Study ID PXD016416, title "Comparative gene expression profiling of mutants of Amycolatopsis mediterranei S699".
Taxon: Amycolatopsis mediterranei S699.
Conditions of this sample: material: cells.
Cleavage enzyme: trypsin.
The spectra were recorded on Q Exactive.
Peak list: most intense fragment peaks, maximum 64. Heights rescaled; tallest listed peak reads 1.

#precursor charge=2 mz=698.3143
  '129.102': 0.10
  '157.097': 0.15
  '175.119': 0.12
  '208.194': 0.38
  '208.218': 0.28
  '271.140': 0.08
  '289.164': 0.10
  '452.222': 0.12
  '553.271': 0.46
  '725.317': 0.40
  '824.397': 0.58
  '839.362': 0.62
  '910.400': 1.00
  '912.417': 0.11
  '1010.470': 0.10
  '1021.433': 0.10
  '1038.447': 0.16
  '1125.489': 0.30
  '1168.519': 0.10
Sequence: VGNSQANGDTYNR - 99%
Mods: none
Calculated monoisotopic mass: 1394.6175 Da
Error: -2.5 ppm
Cleavages seen: 10 of 12
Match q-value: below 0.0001
From protein: PA14 domain-containing protein (RAM_10090, A0A9R0NTV0)
Protein positions: 327-339
Precursor neutral mass: 1394.614 Da
Stretches of unproven order: V1-G2, G8-D9
Interpreted peaks:
129.102: a2
157.097: b2
175.119: y1
271.140: b3
289.164: y2
452.222: y3
553.271: y4
725.317: y6
839.362: y7
910.400: y8
1021.433: y9-NH3
1038.447: y9
1125.489: y10